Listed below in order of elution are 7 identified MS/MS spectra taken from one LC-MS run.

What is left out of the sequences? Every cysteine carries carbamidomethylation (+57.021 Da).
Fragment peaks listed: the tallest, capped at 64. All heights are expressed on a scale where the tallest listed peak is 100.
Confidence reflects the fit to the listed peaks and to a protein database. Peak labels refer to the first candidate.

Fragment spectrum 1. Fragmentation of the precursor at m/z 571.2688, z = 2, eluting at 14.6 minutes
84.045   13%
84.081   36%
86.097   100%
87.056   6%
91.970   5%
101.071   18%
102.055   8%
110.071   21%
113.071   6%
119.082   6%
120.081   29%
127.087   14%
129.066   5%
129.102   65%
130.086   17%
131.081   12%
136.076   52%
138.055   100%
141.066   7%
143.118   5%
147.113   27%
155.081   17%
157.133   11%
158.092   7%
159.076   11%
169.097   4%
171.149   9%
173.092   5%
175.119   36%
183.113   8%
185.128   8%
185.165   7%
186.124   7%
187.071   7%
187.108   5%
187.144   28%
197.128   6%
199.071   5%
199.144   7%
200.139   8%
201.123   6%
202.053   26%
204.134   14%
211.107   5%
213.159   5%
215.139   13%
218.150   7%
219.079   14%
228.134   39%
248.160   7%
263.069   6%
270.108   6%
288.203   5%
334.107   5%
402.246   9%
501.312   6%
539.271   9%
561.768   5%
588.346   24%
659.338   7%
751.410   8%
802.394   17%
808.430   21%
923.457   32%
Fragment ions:
| m/z | ion |
|---|---|
| 175.119 | y1 +R |
| 288.203 | y2 +I |
| 402.246 | y3 +N |
| 501.312 | y4 +V |
| 588.346 | y5 +S |
| 751.410 | y6 +Y |
| 808.430 | y7 +G |
| 923.457 | y8 +D |
| 219.079 | b2 +AM(+15.99) |
| 334.107 | b3 +D |
| 158.092 | y1-NH3 |
| 155.081 | b2-CH4SO |
| 270.108 | b3-CH4SO |
| 539.271 | parent-CH4SO++ |
| 86.097 | imm L/I |
| 87.056 | imm N |
| 136.076 | imm Y |
First choice: AM(+15.99)DGYSVNIR (high, 99%)
PTMs: oxidation on M2; Share of listed intensity explained: 34%; Backbone bonds with an ion: 8 of 9

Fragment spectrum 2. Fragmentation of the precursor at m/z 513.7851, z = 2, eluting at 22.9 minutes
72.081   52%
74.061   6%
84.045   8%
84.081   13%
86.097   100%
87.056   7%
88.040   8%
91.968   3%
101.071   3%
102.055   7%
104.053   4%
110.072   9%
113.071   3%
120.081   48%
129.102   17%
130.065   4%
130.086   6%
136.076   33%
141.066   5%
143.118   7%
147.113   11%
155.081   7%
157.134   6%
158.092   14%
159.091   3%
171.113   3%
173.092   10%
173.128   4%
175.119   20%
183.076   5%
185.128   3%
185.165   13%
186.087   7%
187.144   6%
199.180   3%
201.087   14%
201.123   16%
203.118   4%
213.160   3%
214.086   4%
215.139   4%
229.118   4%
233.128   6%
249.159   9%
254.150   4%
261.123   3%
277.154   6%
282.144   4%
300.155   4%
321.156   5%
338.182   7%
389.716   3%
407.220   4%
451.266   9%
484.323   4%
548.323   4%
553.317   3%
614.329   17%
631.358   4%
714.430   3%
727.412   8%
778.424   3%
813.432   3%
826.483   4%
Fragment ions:
| m/z | ion |
|---|---|
| 175.119 | y1 +R |
| 338.182 | y2 +Y |
| 451.266 | y3 +I |
| 614.329 | y4 +Y |
| 727.412 | y5 +L |
| 826.483 | y6 +V |
| 201.087 | b2 +EA |
| 300.155 | b3 +V |
| 158.092 | y1-NH3 |
| 321.156 | y2-NH3 |
| 183.076 | b2-H2O |
| 282.144 | b3-H2O |
| 102.055 | a1 |
| 173.092 | a2 |
| 143.118 | AV-CO internal |
| 171.113 | AV internal |
| 185.165 | VL-CO internal |
| 213.160 | VL internal |
| 249.159 | LY-CO internal |
| 277.154 | LY internal |
| 72.081 | imm V |
| 84.045 | imm E-H2O |
| 86.097 | imm L/I |
| 136.076 | imm Y |
First choice: EAVLYIYR (high, 99%)
PTMs: none; Share of listed intensity explained: 58%; Backbone bonds with an ion: 6 of 7

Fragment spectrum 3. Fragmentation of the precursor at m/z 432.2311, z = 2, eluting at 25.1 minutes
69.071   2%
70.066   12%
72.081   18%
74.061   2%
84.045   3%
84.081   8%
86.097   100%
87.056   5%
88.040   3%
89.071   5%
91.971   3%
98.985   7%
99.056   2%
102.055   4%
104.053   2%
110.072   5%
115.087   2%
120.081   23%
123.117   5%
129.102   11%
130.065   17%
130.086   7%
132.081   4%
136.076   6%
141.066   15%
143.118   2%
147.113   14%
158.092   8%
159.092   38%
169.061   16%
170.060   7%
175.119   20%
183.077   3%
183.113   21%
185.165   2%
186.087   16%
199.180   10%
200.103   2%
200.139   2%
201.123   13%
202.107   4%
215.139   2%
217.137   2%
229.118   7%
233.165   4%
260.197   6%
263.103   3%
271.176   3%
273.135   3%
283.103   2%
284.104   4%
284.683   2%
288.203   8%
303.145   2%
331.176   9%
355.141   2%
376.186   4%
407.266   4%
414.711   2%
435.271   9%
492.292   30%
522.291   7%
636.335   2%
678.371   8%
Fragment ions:
| m/z | ion |
|---|---|
| 175.119 | y1 +R |
| 288.203 | y2 +L |
| 435.271 | y3 +F |
| 492.292 | y4 +G |
| 678.371 | y5 +W |
| 186.087 | b2 +AN |
| 271.176 | y2-NH3 |
| 331.176 | y5-NH3++ |
| 169.061 | b2-NH3 |
| 355.141 | b3-NH3 |
| 158.092 | a2 |
| 86.097 | imm L/I |
| 87.056 | imm N |
| 120.081 | imm F |
| 159.092 | imm W |
First choice: ANWGFLR (high, 98%)
PTMs: none; Share of listed intensity explained: 51%; Backbone bonds with an ion: 5 of 6

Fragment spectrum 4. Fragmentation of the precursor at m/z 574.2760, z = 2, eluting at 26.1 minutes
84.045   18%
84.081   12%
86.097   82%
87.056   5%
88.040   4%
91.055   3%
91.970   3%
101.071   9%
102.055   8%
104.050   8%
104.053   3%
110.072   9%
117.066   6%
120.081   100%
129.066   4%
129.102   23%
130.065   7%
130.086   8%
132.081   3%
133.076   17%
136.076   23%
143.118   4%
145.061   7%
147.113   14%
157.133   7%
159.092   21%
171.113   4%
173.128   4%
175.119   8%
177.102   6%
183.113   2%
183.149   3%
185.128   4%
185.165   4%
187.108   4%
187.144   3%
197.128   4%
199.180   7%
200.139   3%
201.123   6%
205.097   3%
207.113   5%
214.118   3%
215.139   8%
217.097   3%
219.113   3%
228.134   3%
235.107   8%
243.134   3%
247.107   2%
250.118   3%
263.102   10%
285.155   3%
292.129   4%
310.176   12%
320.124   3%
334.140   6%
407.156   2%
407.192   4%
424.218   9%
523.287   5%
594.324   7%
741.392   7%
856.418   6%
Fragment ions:
| m/z | ion |
|---|---|
| 147.113 | y1 +K |
| 310.176 | y2 +Y |
| 424.218 | y3 +N |
| 523.287 | y4 +V |
| 594.324 | y5 +A |
| 741.392 | y6 +F |
| 856.418 | y7 +D |
| 145.061 | b2 +SG |
| 292.129 | b3 +F |
| 407.156 | b4 +D |
| 129.102 | y1-H2O |
| 130.086 | y1-NH3 |
| 407.192 | y3-NH3 |
| 117.066 | a2 |
| 285.155 | AVN internal |
| 320.124 | GFD internal |
| 334.140 | DFA internal |
| 84.081 | imm K-NH3 |
| 87.056 | imm N |
| 88.040 | imm D |
| 120.081 | imm F |
| 136.076 | imm Y |
First choice: SGFDFAVNYK (high, 99%)
PTMs: none; Share of listed intensity explained: 45%; Backbone bonds with an ion: 8 of 9

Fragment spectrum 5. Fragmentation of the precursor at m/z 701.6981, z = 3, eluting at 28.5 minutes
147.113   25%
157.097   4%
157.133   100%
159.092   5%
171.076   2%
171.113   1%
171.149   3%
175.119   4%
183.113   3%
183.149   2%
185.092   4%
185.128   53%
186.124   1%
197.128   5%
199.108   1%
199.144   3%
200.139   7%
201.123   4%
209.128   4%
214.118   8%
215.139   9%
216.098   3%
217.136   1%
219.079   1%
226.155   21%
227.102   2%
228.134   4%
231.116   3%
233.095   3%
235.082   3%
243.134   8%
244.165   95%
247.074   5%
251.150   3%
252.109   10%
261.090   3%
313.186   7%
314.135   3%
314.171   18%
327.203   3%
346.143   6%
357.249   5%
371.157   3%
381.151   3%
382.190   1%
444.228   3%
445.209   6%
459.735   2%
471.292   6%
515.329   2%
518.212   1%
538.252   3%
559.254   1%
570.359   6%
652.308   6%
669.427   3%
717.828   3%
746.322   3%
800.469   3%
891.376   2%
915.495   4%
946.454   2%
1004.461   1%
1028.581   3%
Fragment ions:
| m/z | ion |
|---|---|
| 147.113 | y1 +K |
| 244.165 | y2 +P |
| 357.249 | y3 +I |
| 471.292 | y4 +N |
| 570.359 | y5 +V |
| 669.427 | y6 +V |
| 800.469 | y7 +M |
| 915.495 | y8 +D |
| 1028.581 | y9 +I |
| 185.128 | b2 +AL |
| 314.171 | b3 +E |
| 445.209 | b4 +M |
| 946.454 | b8 |
| 538.252 | b9++ +E |
| 652.308 | b11++ +ID |
| 717.828 | b12++ +M |
| 226.155 | y2-H2O |
| 157.133 | a2 |
| 171.149 | VV-CO internal |
| 186.124 | VN-CO internal |
| 199.144 | VV internal |
| 200.139 | NI-CO internal |
| 214.118 | VN internal |
| 215.139 | LE-CO internal |
| 219.079 | DM-CO internal |
| 228.134 | NI internal |
| 231.116 | MV internal |
| 233.095 | EM-CO internal |
| 243.134 | LE internal |
| 247.074 | DM internal |
| 251.150 | LH internal |
| 252.109 | HN internal |
| 261.090 | EM internal |
| 313.186 | VVN internal |
| 327.203 | VNI internal |
| 346.143 | DMV internal |
| 381.151 | NHE internal |
| 382.190 | MLH internal |
| 444.228 | MVVN internal |
| 518.212 | HNHE internal |
First choice: ALEMLHNHEIDMVVNIPK (high, 99%)
PTMs: none; Share of listed intensity explained: 87%; Backbone bonds with an ion: 13 of 17

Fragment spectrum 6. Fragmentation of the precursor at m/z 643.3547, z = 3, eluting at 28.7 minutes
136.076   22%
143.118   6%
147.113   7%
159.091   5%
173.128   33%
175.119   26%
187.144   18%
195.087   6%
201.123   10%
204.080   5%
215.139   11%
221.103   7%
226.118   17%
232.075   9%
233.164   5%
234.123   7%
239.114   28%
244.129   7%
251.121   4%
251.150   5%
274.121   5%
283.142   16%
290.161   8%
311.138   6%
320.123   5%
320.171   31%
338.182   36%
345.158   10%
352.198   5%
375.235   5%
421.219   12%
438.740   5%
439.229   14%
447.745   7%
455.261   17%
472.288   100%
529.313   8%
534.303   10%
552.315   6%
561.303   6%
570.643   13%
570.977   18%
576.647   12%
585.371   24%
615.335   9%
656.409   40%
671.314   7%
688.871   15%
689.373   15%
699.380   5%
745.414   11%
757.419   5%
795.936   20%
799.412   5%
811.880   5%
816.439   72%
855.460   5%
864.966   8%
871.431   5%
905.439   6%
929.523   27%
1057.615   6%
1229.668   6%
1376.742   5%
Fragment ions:
| m/z | ion |
|---|---|
| 175.119 | y1 +R |
| 375.235 | y3 +SL |
| 472.288 | y4 +P |
| 585.371 | y5 +I |
| 656.409 | y6 +A |
| 816.439 | y7 +C |
| 929.523 | y8 +L |
| 1057.615 | y9 +K |
| 529.313 | y9++ |
| 1229.668 | y11 +GD |
| 615.335 | y11++ |
| 1376.742 | y12 +F |
| 688.871 | y12++ |
| 745.414 | y13++ +L |
| 795.936 | y14++ +T |
| 576.647 | y15+++ +H |
| 201.123 | b2 +SI |
| 338.182 | b3 +H |
| 439.229 | b4 +T |
| 552.315 | b5 +L |
| 699.380 | b6 +F |
| 871.431 | b8 +GD |
| 455.261 | y4-NH3 |
| 799.412 | y7-NH3 |
| 855.460 | y15-H2O++ |
| 320.171 | b3-H2O |
| 421.219 | b4-H2O |
| 534.303 | b5-H2O |
| 173.128 | a2 |
| 187.144 | TL-CO internal |
| 204.080 | CA-CO internal |
| 215.139 | TL internal |
| 221.103 | HT-H2O internal |
| 232.075 | CA internal |
| 239.114 | HT internal |
| 244.129 | DK internal |
| 251.150 | IH internal |
| 274.121 | LC internal |
| 320.123 | FGD internal |
| 345.158 | LCA internal |
| 352.198 | IHT internal |
| 689.373 | y12++ isotope |
First choice: SIHTLFGDKLCAIPSLR (high, 99%)
PTMs: only the fixed ones; Share of listed intensity explained: 79%; Backbone bonds with an ion: 13 of 16

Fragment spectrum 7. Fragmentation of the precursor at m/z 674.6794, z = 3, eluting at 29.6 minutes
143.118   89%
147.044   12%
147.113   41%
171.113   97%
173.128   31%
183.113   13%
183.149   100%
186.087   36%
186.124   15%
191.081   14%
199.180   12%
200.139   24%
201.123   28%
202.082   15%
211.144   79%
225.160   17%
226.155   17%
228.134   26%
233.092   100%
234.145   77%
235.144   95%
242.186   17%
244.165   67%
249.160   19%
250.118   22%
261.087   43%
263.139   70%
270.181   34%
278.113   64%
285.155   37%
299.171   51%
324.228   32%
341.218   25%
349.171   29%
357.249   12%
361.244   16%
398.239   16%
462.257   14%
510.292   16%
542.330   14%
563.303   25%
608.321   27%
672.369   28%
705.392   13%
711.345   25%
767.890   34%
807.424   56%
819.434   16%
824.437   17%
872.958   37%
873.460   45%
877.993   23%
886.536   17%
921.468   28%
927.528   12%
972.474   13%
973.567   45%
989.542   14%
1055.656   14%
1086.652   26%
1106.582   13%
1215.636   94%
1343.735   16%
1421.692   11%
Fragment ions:
| m/z | ion |
|---|---|
| 147.113 | y1 +K |
| 234.145 | y2 +S |
| 349.171 | y3 +D |
| 462.257 | y4 +L |
| 563.303 | y5 +T |
| 807.424 | y7 +PF |
| 921.468 | y8 +N |
| 1106.582 | y10 +GK |
| 1421.692 | y13 +ADE |
| 711.345 | y13++ |
| 767.890 | y14++ +L |
| 824.437 | y15++ +L |
| 872.958 | y16++ +P |
| 278.113 | b2 +YN |
| 672.369 | b6 |
| 261.087 | b2-NH3 |
| 250.118 | a2 |
| 324.228 | PLL internal |
| 510.292 | PLLAD internal |
| 873.460 | y16++ isotope |
First choice: YNPLLADEGKNPFTLDSK (high, 99%)
PTMs: none; Share of listed intensity explained: 30%; Backbone bonds with an ion: 13 of 17

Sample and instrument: Protease used: trypsin. Mass spectrometer Q Exactive, fragmentation HCD.